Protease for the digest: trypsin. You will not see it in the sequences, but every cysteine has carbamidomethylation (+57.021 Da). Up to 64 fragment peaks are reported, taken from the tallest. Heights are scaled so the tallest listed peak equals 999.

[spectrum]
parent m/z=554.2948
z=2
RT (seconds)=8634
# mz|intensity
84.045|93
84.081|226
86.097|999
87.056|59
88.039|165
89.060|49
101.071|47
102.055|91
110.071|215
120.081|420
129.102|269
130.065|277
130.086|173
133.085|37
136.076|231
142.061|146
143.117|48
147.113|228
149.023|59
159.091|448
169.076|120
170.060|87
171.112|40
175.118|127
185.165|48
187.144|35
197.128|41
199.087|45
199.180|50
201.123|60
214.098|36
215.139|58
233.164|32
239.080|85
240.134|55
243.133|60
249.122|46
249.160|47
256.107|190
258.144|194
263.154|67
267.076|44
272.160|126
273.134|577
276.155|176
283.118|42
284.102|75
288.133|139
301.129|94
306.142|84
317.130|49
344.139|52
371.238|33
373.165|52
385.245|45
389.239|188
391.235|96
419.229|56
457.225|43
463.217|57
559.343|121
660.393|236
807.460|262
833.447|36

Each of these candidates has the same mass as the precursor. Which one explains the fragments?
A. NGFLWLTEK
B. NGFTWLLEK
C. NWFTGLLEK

Option C. Matched b and y ions: 2 for A, 3 for B and 7 for C.

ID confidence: confident
Fragment annotation: E-H2O immonium = 84.045 | K-NH3 immonium = 84.081 | L/I immonium = 86.097 | a1 = 87.056 | E immonium = 102.055 | F immonium = 120.081 | y1-H2O = 129.102 | y1-NH3 = 130.086 | internal-GL-CO = 143.117 | y1 = 147.113 | W immonium = 159.091 | internal-GL = 171.112 | internal-LE-CO = 215.139 | internal-LE = 243.133 | internal-FT = 249.122 | y2-H2O = 258.144 | internal-TGL = 272.160 | a2 = 273.134 | y2 = 276.155 | b2-H2O = 283.118 | b2-NH3 = 284.102 | internal-FTG-H2O = 288.133 | b2 = 301.129 | internal-FTG = 306.142 | internal-TGLL = 385.245 | y3 = 389.239 | internal-FTGL = 419.229 | y5 = 559.343 | y6 = 660.393 | y7 = 807.460